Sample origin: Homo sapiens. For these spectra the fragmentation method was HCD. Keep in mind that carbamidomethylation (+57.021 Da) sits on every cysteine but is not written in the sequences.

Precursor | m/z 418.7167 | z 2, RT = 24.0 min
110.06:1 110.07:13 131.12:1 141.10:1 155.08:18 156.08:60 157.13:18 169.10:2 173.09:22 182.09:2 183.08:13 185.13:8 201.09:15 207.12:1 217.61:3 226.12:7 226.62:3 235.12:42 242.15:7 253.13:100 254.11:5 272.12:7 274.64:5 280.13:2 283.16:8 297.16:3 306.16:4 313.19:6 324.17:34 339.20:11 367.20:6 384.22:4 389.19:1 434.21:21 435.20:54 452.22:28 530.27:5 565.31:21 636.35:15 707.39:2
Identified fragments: 156.08 y1; 253.13 y2; 324.17 y3; 452.22 y4; 226.62 y4++; 565.31 y5; 283.16 y5++; 636.35 y6; 707.39 y7; 201.09 b2; 272.12 b3; 235.12 y2-H2O; 306.16 y3-H2O; 434.21 y4-H2O; 435.20 y4-NH3; 274.64 y5-NH3++; 183.08 b2-H2O; 254.11 b3-H2O; 367.20 b4-H2O; 173.09 a2; 141.10 internal AP-CO; 157.13 internal AL-CO; 169.10 internal AP; 185.13 internal AL; 242.15 internal LQ; 297.16 internal QAP; 313.19 internal ALQ; 384.22 internal AALQ; 110.07 immonium H
Ranked matches:
- EAALQAPH (near certain)
Formula: C36H57N11O12; Theoretical neutral mass: 835.4188 Da; Protein match: Transmembrane protein 266 (TMEM266, Q2M3C6); Precursor neutral mass: 835.419 Da; Order not fixed by the main ion series: none